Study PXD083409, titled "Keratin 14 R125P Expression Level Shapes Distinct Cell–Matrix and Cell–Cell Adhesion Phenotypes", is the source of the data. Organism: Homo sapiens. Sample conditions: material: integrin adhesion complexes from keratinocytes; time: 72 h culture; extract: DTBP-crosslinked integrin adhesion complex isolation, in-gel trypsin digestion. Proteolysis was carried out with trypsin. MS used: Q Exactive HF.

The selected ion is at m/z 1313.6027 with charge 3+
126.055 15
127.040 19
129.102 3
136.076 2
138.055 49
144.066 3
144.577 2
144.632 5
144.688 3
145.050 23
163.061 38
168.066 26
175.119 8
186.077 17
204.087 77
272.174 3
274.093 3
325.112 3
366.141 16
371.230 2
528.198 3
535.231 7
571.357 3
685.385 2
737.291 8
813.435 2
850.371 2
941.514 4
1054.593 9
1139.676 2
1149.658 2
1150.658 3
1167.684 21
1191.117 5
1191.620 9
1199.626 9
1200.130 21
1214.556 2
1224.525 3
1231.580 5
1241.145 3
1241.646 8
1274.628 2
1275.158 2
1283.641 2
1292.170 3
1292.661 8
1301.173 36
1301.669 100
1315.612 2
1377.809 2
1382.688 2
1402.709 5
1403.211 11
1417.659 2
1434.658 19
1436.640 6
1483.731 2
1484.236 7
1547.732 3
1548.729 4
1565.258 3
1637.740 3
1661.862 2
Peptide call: KIESINQQLLPLGN(HexNAc2Hex7)ISDNMDR (0.90)
Cleavages seen: 11 of 20
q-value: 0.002
Protein: Laminin subunit alpha-3 (LAMA3, Q16787)
Position in protein: 2352-2372
Residues whose order the peaks leave open: K1-E3, S4-N6, P11-L12, G13-N14, S16-D17, N18-D20
Ions assigned: 138.055 oxonium HexNAc fragment, 144.066 oxonium HexNAc fragment, 168.066 oxonium HexNAc-2H2O, 175.119 y1, 186.077 oxonium HexNAc-H2O, 204.087 oxonium HexNAc, 366.141 oxonium HexHexNAc, 371.230 b3, 528.198 oxonium Hex2HexNAc, 535.231 y4, 685.385 b6, 737.291 y6, 813.435 b7, 850.371 y7, 941.514 b8, 1054.593 b9, 1139.676 a10, 1149.658 b10-H2O, 1150.658 b10-NH3, 1167.684 b10, 1199.626 Y0²⁺, 1200.130 Y0²⁺ isotope, 1214.556 y11-NH3, 1231.580 y11, 1301.173 Y1²⁺, 1301.669 Y1²⁺ isotope, 1377.809 b12, 1402.709 Y2²⁺, 1403.211 Y2²⁺ isotope, 1483.731 Y3²⁺, 1484.236 Y3²⁺ isotope